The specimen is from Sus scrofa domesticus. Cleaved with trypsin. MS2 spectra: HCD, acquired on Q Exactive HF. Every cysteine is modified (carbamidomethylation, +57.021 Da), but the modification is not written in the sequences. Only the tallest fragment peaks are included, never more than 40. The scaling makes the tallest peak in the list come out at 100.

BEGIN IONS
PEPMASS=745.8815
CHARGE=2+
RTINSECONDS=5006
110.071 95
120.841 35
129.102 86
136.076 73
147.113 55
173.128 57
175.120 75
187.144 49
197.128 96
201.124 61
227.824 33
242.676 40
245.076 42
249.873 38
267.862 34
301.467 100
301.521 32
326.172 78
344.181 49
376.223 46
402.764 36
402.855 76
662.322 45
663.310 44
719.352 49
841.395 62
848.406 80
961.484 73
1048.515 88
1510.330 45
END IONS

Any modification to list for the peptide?
Modifications to report: none.

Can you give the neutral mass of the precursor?
1489.748 Da, found by subtracting 1.00728 from the m/z and multiplying the difference by 2.

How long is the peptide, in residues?
Length: 13 residues.

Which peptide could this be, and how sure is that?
{"ITEVSLEDEVTQK": "very high"}

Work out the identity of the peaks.
147.113 is y_1, 376.223 is y_3, 719.352 is y_6, 848.406 is y_7, 961.484 is y_8, 1048.515 is y_9, 344.181 is b_3, 129.102 is y_1-H2O, 197.128 is b_2-H2O, 326.172 is b_3-H2O, 187.144 is a_2

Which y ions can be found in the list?
y1, y3, y6, y7, y8 and y9.